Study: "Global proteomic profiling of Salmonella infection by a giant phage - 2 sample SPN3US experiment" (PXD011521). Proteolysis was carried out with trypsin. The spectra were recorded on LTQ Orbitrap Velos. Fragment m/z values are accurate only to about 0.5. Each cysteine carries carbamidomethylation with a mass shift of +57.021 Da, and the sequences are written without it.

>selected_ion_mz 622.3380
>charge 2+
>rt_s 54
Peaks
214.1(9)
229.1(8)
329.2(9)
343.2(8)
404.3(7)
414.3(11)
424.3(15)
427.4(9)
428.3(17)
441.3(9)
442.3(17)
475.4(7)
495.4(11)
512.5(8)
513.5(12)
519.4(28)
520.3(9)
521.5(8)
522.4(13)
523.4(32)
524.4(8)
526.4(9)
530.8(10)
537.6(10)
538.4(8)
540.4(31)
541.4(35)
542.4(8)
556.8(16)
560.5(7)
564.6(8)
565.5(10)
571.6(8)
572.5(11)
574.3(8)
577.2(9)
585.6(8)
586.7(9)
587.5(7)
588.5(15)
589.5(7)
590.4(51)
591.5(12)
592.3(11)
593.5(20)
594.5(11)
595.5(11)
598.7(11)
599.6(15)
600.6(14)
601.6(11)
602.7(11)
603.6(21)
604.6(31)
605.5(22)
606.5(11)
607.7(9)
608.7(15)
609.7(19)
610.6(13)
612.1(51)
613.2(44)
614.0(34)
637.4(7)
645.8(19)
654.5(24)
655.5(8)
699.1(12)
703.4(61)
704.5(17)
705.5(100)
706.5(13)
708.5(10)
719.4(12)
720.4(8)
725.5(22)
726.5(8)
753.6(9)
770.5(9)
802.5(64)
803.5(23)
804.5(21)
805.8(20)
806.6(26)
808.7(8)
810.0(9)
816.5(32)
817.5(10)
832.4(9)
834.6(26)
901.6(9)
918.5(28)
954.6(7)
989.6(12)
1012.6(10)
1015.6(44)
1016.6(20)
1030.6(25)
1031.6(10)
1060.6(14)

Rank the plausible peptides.
NVDVLIADTAGR, 0.90

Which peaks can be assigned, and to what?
{"y4": 404.3, "y5": 519.4, "y6": 590.4, "y7": 703.4, "y8": 816.5, "y10": 1030.6, "y11^2+": 565.5, "b2": 214.1, "b3": 329.2, "b4": 428.3, "b5": 541.4, "b6": 654.5, "b7": 725.5, "b10": 1012.6, "y7-18^2+": 343.2, "b5-18": 523.4, "b6-17": 637.4, "b7-17": 708.5, "y5 M+1": 520.3, "b5 M+1": 542.4, "y6 M+1": 591.5, "b6 M+1": 655.5, "y7 M+1": 704.5, "b7 M+1": 726.5, "y8 M+1": 817.5, "y10 M+1": 1031.6}

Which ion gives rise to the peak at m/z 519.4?
That peak, m/z 519.4, is y5: the last 5 residues (DTAGR), charge 1+.

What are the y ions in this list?
y4, y5, y6, y7, y8, y10 and y11.

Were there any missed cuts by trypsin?
No site was missed.